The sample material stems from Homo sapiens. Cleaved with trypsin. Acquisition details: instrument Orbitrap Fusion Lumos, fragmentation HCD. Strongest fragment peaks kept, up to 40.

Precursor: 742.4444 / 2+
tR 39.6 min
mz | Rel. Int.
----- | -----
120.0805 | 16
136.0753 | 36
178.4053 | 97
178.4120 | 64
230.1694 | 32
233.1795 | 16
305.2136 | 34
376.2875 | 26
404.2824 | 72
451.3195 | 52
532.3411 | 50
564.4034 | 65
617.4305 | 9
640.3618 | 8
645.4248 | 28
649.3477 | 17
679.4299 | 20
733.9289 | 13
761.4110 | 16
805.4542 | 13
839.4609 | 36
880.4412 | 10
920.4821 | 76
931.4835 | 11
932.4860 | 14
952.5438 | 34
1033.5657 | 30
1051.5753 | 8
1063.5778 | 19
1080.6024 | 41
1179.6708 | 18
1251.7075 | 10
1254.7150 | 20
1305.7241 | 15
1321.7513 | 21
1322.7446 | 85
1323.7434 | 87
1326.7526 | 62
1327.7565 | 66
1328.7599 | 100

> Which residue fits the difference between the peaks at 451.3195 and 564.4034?
The gap is 113.0839, which matches leucine or isoleucine (L/I), residue mass 113.0841.

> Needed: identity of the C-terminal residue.
Lysine (K).

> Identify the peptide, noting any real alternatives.
[TMTpro]-VQLC[Carbamidomethyl]DLK[TMTpro] (confident)

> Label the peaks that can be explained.
451.32 y(1), 564.40 y(2), 679.43 y(3), 839.46 y(4), 952.54 y(5), 1080.60 y(6), 404.28 b(1), 532.34 b(2), 645.42 b(3), 805.45 b(4), 920.48 b(5), 1033.57 b(6), 1063.58 y(6)-NH3, 376.29 a(1), 617.43 a(3), 733.93 p-NH3++, 305.21 cleaved tag